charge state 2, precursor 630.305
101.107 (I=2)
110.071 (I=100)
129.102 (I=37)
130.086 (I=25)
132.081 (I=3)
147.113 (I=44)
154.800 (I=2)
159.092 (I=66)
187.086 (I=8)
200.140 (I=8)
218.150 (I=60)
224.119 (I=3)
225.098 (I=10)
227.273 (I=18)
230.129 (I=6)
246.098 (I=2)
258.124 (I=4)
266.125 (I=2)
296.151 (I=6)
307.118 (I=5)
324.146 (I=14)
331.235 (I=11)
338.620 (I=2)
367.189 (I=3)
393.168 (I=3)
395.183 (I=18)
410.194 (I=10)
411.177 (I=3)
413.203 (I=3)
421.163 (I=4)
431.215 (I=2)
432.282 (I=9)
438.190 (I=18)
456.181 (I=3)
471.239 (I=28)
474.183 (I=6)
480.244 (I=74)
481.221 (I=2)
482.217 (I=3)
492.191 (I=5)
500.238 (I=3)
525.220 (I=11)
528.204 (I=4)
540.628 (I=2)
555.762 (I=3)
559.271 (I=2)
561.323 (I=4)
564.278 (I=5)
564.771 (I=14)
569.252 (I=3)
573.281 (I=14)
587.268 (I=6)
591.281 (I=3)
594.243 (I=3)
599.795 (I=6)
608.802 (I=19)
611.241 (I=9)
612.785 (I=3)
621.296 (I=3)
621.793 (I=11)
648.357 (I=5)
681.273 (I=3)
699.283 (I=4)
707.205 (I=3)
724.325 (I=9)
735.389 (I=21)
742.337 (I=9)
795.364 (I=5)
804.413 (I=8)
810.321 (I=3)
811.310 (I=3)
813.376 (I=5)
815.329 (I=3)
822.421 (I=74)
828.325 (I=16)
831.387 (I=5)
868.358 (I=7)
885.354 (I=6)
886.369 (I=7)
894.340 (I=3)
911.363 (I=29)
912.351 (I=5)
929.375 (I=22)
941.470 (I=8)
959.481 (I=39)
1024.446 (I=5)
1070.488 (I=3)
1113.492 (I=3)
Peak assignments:
147.11 y1
218.15 y2
331.24 y3
432.28 y4
561.32 y5
648.36 y6
735.39 y7
822.42 y8
959.48 y9
480.24 y9²⁺
573.28 y10²⁺
438.19 b3
525.22 b4
699.28 b6
828.33 b7
929.38 b8
1113.49 b10
129.10 y1-H2O
130.09 y1-NH3
200.14 y2-H2O
804.41 y8-H2O
941.47 y9-H2O
471.24 y9-H2O²⁺
564.28 y10-H2O²⁺
564.77 y10-NH3²⁺
594.24 b5-H2O
681.27 b6-H2O
810.32 b7-H2O
911.36 b8-H2O
456.18 b8-H2O²⁺
1024.45 b9-H2O
410.19 a3
621.30 p-H2O²⁺
621.79 p-NH3²⁺
225.10 int. HS
296.15 int. WH-CO
324.15 int. WH
393.17 int. WHS-H2O
411.18 int. WHS
431.22 int. SETI
101.11 imm(K)
110.07 imm(H)
159.09 imm(W)
Proposed sequence: [Carbamyl]-AWHSSSETIAK
Estimated confidence: high, 85%
Other contenders: something else (very low, 15%)
Formula: C54H82N16O19
Monoisotopic mass: 1258.5942 Da
Intensity explained: 78%
Backbone bonds with an ion: 10 of 10
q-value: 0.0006
Precursor neutral mass: 1258.595 Da

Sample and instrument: The digestion used trypsin. MS/MS fragmentation: HCD.